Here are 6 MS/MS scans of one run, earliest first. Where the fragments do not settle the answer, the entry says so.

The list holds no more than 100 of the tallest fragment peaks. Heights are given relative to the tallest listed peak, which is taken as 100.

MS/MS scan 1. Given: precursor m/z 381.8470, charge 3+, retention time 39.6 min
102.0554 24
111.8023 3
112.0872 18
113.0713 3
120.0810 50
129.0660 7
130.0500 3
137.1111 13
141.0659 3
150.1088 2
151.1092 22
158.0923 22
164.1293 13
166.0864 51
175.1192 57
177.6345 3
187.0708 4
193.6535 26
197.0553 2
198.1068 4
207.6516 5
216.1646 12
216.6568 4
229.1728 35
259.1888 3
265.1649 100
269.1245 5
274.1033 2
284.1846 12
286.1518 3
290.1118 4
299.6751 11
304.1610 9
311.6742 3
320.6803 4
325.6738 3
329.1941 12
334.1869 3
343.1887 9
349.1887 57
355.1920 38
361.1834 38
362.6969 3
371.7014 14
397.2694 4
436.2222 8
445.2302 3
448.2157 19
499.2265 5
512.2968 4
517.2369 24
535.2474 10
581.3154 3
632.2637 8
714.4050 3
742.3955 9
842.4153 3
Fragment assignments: y1 +R at 175.1192, y2 +E at 304.1610, y3 +G at 361.1834, y4 +S at 448.2157, b1²⁺ +[+144.1021]-R at 151.1092, b2²⁺ +L at 207.6516, b3²⁺ +D at 265.1649, y1-NH3 at 158.0923, y2-H2O at 286.1518, y5-H3PO4 at 517.2369, y6-H3PO4 at 632.2637, b2-NH3 at 397.2694, b3-NH3 at 512.2968, b4-H3PO4²⁺ at 299.6751, b5-H3PO4²⁺ at 343.1887, b6-H3PO4 at 742.3955, b6-H3PO4²⁺ at 371.7014, b7-H3PO4²⁺ at 436.2222, parent-H3PO4³⁺ at 349.1887, internal GE at 187.0708, internal SGE at 274.1033, E immonium at 102.0554, R-NH3 immonium at 112.0872
Best hit: [+144.1021]-RLDS[+79.9663]SGER, very high
Theoretical neutral mass: 1142.5203 Da; Share of listed intensity explained: 58%; Bond coverage: 7 of 7; Order not fixed by the main ion series: none

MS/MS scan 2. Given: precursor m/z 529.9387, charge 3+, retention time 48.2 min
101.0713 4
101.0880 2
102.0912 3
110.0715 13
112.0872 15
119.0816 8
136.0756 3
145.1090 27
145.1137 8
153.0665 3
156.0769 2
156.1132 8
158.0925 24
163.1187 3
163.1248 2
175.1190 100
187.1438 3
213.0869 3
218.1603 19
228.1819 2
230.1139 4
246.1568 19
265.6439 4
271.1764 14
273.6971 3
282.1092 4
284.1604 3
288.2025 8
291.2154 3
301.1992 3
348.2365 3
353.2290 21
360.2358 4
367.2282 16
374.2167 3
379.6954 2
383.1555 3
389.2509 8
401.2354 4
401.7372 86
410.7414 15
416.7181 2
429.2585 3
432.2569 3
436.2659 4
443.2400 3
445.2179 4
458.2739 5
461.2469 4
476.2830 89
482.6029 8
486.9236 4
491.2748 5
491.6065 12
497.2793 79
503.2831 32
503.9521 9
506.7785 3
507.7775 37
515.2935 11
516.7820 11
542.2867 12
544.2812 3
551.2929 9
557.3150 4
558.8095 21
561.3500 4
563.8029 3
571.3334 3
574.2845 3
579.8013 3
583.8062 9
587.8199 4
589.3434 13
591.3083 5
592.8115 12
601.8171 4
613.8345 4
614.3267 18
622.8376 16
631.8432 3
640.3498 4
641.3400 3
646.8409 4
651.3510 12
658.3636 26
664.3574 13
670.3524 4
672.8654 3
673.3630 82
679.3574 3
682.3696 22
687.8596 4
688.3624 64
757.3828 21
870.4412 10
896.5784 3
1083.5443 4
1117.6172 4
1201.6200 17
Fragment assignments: y1 +R at 175.1190, y2 +L at 288.2025, y3 +T at 389.2509, y4 +S at 476.2830, y5 +D at 591.3083, y6 +P at 688.3624, b1 +[+144.1021]-T at 246.1568, b2 +Q at 374.2167, b3 +S at 461.2469, b4²⁺ +K[+144.1021] at 367.2282, y1-NH3 at 158.0925, y2-NH3 at 271.1764, y4-H2O at 458.2739, y5-NH3 at 574.2845, y6-H2O at 670.3524, y7-H3PO4 at 757.3828, y8-H3PO4²⁺ at 515.2935, y9-H3PO4²⁺ at 558.8095, y10-H3PO4²⁺ at 622.8376, b3-H2O at 443.2400, b5-H3PO4²⁺ at 401.7372, b7-H3PO4²⁺ at 507.7775, b8-H3PO4²⁺ at 551.2929, b9-H3PO4²⁺ at 601.8171, b10-H3PO4²⁺ at 658.3636, a1 at 218.1603, parent-H3PO4³⁺ at 497.2793, internal PD at 213.0869, internal SK[+144.1021] at 360.2358, Q immonium at 101.0713, R-NH3 immonium at 112.0872, whole tag at 145.1090
Best hit: [+144.1021]-TQSK[+144.1021]S[+79.9663]PDSTLR, very high
Theoretical neutral mass: 1586.7909 Da; Share of listed intensity explained: 59%; Bond coverage: 10 of 10; Order not fixed by the main ion series: none

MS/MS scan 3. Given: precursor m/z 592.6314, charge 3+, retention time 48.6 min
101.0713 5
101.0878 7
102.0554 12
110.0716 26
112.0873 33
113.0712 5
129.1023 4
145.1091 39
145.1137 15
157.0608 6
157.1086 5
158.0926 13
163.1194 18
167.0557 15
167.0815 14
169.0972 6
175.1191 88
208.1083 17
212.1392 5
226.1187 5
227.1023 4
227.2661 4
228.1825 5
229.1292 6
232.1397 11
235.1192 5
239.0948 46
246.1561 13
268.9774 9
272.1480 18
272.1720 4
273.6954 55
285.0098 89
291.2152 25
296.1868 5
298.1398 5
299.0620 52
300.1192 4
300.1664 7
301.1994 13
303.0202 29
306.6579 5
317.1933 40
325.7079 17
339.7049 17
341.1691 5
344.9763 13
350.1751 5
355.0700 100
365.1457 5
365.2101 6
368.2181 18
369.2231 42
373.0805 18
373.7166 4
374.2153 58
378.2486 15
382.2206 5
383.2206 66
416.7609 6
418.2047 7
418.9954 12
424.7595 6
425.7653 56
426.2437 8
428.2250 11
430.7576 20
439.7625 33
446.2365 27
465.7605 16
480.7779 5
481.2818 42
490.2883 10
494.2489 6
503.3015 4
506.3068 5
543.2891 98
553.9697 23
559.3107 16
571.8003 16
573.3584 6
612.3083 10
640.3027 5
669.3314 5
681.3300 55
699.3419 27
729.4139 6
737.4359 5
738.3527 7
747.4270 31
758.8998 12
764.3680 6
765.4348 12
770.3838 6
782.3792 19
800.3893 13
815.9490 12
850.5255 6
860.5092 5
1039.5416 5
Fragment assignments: y1 +R at 175.1191, y2 +A at 246.1561, y3 +A at 317.1933, y4 +E at 446.2365, y5 +P at 543.2891, y5²⁺ at 272.1480, b1 +[+144.1021]-S at 232.1397, b3²⁺ +K[+144.1021]S at 296.1868, b4²⁺ +S at 339.7049, b5 +S at 765.4348, b5²⁺ at 383.2206, b6²⁺ +L at 439.7625, b7²⁺ +T at 490.2883, y1-H2O at 157.1086, y1-NH3 at 158.0926, y2-NH3 at 229.1292, y3-NH3 at 300.1664, y4-H2O at 428.2250, y6-H3PO4 at 612.3083, y6-H3PO4²⁺ at 306.6579, y7-H3PO4 at 699.3419, y7-H3PO4²⁺ at 350.1751, y8-H3PO4 at 800.3893, y13-NH3²⁺ at 764.3680, b3-H2O at 573.3584, b5-H2O at 747.4270, b5-H2O²⁺ at 374.2153, b6-H2O at 860.5092, b6-H2O²⁺ at 430.7576, b7-H2O²⁺ at 481.2818, a5 at 737.4359, internal PEA at 298.1398, E immonium at 102.0554, R-NH3 immonium at 112.0873, whole tag at 145.1091
Best hit: [+144.1021]-SK[+144.1021]SSSLTSS[+79.9663]PEAAR, high
Theoretical neutral mass: 1774.8706 Da; Share of listed intensity explained: 43%; Bond coverage: 11 of 13; Order not fixed by the main ion series: K2-S3, S8-S9

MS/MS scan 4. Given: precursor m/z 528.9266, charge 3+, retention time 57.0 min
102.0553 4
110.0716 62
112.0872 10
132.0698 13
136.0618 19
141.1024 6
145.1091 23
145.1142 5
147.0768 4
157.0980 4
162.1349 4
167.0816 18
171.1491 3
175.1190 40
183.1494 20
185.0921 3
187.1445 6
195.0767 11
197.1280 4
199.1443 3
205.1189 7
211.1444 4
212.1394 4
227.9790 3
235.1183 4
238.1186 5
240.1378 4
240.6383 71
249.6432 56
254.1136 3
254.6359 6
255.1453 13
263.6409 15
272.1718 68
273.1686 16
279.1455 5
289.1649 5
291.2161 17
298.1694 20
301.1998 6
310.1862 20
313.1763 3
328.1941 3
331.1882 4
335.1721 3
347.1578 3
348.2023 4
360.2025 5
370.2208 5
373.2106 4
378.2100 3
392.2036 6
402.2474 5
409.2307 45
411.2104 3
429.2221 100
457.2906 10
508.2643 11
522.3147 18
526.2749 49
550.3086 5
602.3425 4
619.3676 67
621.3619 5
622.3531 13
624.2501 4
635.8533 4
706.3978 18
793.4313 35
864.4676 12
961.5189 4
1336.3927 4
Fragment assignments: y1 +R at 175.1190, y2 +P at 272.1718, y3 +H at 409.2307, y3²⁺ at 205.1189, y4 +I at 522.3147, y5 +P at 619.3676, y5²⁺ at 310.1862, y6 +S at 706.3978, y7 +S at 793.4313, y8 +A at 864.4676, y9 +P at 961.5189, b1 +[+144.1021]-Q at 273.1686, b2 +S at 360.2025, b4 +S[+79.9663]P at 624.2501, y2-NH3 at 255.1453, y3-NH3 at 392.2036, y5-NH3 at 602.3425, b3-H3PO4 at 429.2221, b4-H3PO4 at 526.2749, internal SP-CO at 157.0980, internal SP-H2O at 167.0816, internal PI-CO at 183.1494, internal SP at 185.0921, internal PI at 211.1444, internal HP at 235.1183, internal PIH at 348.2023, H immonium at 110.0716, R-NH3 immonium at 112.0872, whole tag at 145.1091
Best hit: [+144.1021]-QSS[+79.9663]PPASSPIHPR, very high
Theoretical neutral mass: 1583.7579 Da; Share of listed intensity explained: 64%; Bond coverage: 11 of 12; Order not fixed by the main ion series: S3-P4

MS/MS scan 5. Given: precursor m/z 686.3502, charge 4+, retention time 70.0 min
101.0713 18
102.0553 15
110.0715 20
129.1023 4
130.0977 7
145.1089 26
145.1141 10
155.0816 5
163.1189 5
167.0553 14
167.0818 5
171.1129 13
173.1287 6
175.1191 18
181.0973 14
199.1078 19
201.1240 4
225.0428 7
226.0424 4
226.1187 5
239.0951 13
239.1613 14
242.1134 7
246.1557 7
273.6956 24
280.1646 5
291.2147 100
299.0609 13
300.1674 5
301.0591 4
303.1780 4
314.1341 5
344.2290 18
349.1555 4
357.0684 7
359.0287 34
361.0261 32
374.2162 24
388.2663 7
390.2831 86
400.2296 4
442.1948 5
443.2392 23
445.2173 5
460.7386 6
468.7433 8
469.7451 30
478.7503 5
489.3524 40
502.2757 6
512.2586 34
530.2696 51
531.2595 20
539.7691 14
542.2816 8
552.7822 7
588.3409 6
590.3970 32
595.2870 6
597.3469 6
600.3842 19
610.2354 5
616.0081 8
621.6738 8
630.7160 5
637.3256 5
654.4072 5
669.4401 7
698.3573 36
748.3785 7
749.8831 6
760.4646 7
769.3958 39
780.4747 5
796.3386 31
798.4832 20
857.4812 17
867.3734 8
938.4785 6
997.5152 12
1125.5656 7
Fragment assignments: y1 +K[+144.1021] at 291.2147, y2 +V at 390.2831, y3 +V at 489.3524, y4 +T at 590.3970, y5²⁺ +P at 344.2290, b1 +[+144.1021]-T at 246.1557, b2 +Q at 374.2162, b6 at 796.3386, b7 +A at 867.3734, y5-H2O at 669.4401, y6-NH3 at 798.4832, b3-H2O at 443.2392, b4-H3PO4 at 530.2696, b4-H2O at 610.2354, b6-H3PO4 at 698.3573, b7-H3PO4 at 769.3958, internal PG at 155.0816, internal PT-CO at 171.1129, internal TV-CO at 173.1287, internal PT-H2O at 181.0973, internal PT at 199.1078, internal TV at 201.1240, internal QP at 226.1187, internal PGS at 242.1134, internal PTD at 314.1341, internal PTDQ at 442.1948, internal PGSM[+15.9949]K[+144.1021]S at 748.3785, Q immonium at 101.0713, whole tag at 145.1089
Best hit: [+144.1021]-TQSS[+79.9663]PAAPGSM[+15.9949]K[+144.1021]SPTDQPTVVK[+144.1021], low or [+144.1021]-TQS[+79.9663]SPAAPGSM[+15.9949]K[+144.1021]SPTDQPTVVK[+144.1021], low
These differ only in where the modification sits.

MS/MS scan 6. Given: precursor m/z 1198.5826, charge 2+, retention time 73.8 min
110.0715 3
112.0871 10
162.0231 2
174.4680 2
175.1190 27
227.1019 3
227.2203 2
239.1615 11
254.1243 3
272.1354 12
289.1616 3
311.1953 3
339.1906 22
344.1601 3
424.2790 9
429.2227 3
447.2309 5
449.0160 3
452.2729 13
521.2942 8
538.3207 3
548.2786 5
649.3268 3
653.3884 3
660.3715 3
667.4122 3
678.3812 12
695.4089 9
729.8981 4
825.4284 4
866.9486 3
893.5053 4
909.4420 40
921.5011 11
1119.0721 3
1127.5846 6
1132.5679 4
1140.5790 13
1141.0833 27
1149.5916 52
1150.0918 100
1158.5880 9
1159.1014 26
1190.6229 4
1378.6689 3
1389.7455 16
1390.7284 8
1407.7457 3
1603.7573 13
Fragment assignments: y1 +R at 175.1190, y2 +N at 289.1616, y4 +SA at 447.2309, y5 +T at 548.2786, y6 +T at 649.3268, y8 +PY at 909.4420, b2 +[+144.1021]-GH at 339.1906, b3 +L at 452.2729, b5 +SR at 695.4089, b7 +PE at 921.5011, y2-NH3 at 272.1354, y4-H2O at 429.2227, y15-H3PO4 at 1603.7573, b4-H2O at 521.2942, b5-NH3 at 678.3812, b12-H3PO4 at 1389.7455, b14-H3PO4²⁺ at 825.4284, a2 at 311.1953, a3 at 424.2790, a5 at 667.4122, a7 at 893.5053, parent-H3PO4²⁺ at 1149.5916, internal PE at 227.1019, H immonium at 110.0715, R-NH3 immonium at 112.0871, parent-H3PO4²⁺+i at 1150.0918
Best hit: [+144.1021]-GHLSRPEAQSLS[+79.9663]PYTTSANR, high
Theoretical neutral mass: 2395.1403 Da; Share of listed intensity explained: 72%; Bond coverage: 10 of 19; Order not fixed by the main ion series: G1-H2, S4-R5, P6-E7, A8-S12, P13-Y14, S17-A18

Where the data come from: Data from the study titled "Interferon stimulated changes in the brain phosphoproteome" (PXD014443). Origin (species): Mus musculus. The sample: material: primary astrocytes; extract: singly phosphorylated peptides; fraction: 2. Protein cleavage by trypsin. The instrument in this experiment was Q Exactive.